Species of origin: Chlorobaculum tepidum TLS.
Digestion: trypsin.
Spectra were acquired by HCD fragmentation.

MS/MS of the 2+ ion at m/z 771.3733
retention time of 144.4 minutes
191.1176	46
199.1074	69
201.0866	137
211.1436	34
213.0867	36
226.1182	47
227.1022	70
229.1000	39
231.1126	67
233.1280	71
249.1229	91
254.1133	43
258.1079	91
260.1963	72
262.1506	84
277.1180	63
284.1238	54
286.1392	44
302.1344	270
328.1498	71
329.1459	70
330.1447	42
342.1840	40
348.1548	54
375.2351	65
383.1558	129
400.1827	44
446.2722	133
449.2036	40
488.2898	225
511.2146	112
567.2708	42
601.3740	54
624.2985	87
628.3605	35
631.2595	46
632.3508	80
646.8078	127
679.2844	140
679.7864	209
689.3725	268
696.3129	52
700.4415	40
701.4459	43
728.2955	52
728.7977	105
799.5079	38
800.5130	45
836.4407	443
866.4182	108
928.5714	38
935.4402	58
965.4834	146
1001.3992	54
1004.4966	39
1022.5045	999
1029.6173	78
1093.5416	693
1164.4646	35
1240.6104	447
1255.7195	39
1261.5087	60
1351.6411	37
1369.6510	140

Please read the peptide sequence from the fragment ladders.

The precursor at m/z 771.3733, charge 2+, has a neutral mass of 1540.732 Da.

Reading from the C-terminal end, the y series starts at water plus a proton (19.018):
y2 262.1506: +243.1328 = a gap (could be D + K, or R + S, in either order)
y3 375.2351: +113.0845 = L/I
y4 446.2722: +71.0371 = A
y5 632.3508: +186.0786 = W
y6 689.3725: +57.0217 = G
y7 836.4407: +147.0682 = F
y8 965.4834: +129.0427 = E
y9 1022.5045: +57.0211 = G
y10 1093.5416: +71.0371 = A
y11 1240.6104: +147.0688 = F
y12 1369.6510: +129.0406 = E
From the final y ion to the whole peptide (MH+): 172.09 = a gap (could be A + T, in either order)

b ions: N-terminus first, starting mass one proton (1.007):
b 302.1344: +301.1271 = an unassigned stretch
b 449.2036: +147.0692 = F

Combined: <172.09>EFAGEFGWAL<243.1328>. These steps give only the mass of each gap. Each L may be isoleucine.

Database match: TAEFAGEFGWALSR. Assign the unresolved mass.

TA accounts for the 172.09 gap (calc. 172.085).
SR accounts for the 243.1328 gap (calc. 243.133).
Its calculated mass is 1540.731 Da, and the precursor gives 1540.732.

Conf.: 99%
Marked peaks: 201.0866 internal AE, 249.1229 internal EF-CO, 258.1079 internal AGE, 262.1506 y(2), 277.1180 internal EF, 284.1238 b(3)-H2O, 302.1344 b(3), 330.1447 internal AEF-H2O, 348.1548 internal AEF, 375.2351 y(3), 446.2722 y(4), 449.2036 b(4), 632.3508 y(5), 689.3725 y(6), 836.4407 y(7), 965.4834 y(8), 1004.4966 y(9)-H2O, 1022.5045 y(9), 1093.5416 y(10), 1240.6104 y(11), 1351.6411 y(12)-H2O, 1369.6510 y(12)
Likely also present: LGDPETQVVLPMLK, 2+, precursor 770.43. Ions: 260.1963 y(2), 286.1392 b(3), 488.2898 y(4), 601.3740 y(5), 700.4415 y(6), 799.5079 y(7)